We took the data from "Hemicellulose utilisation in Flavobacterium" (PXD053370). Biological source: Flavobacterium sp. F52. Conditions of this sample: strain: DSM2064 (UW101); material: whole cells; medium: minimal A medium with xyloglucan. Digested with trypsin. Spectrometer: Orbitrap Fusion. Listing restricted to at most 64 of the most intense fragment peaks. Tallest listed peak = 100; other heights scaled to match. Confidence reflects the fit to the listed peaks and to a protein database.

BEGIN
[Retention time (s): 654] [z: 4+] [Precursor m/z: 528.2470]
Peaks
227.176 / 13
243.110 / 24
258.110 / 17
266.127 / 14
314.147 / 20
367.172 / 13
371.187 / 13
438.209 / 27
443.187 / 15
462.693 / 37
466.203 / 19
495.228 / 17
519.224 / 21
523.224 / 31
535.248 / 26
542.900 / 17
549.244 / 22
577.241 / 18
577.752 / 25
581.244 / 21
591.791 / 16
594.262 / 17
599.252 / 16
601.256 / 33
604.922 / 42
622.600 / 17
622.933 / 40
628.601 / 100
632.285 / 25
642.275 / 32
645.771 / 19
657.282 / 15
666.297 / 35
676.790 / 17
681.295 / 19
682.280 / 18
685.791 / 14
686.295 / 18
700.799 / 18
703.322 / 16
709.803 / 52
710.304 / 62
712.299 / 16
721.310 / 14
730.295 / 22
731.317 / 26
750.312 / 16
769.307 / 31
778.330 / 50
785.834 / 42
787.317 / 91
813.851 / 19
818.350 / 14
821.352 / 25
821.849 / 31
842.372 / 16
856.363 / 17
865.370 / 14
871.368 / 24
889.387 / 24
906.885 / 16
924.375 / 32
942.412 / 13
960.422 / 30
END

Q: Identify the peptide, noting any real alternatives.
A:
#1 ILAADAHGAHGTAHGESAEASH	99%

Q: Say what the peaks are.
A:
* 628.60 = y20(3+)
* 787.32 = y8
* 710.30 = y15(2+) iso1
* 709.80 = y15(2+)
* 778.33 = y16(2+)
* 604.92 = y19(3+)
* 462.69 = y9(2+)
* 666.30 = y21(3+)
* 601.26 = y6
* 924.38 = y9
* 769.31 = y8-18
* 871.37 = y18(2+)
* 243.11 = y2
* 730.30 = y7
* 519.22 = y16(3+)
* 581.24 = y18(3+)
* 314.15 = y3
* 645.77 = y13(2+)
* 681.30 = y14(2+)
* 813.85 = y17(2+)
* 577.24 = y12(2+)
* 700.80 = y15-18(2+)
* 542.90 = y17(3+)
* 258.11 = int(AAD)
* 906.89 = y19(2+)
* 712.30 = y7-18
* 443.19 = y4
* 227.18 = b2
* 942.41 = y20(2+)
* 367.17 = int(AHGT)

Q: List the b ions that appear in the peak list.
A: b2.

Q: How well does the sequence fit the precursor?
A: Using the theoretical m/z of 528.2479, one obtains an error of -1.7 ppm.

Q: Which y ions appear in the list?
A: y2, y3, y4, y6, y7, y8, y9, y12, y13, y14, y15, y16, y17, y18, y19, y20 and y21.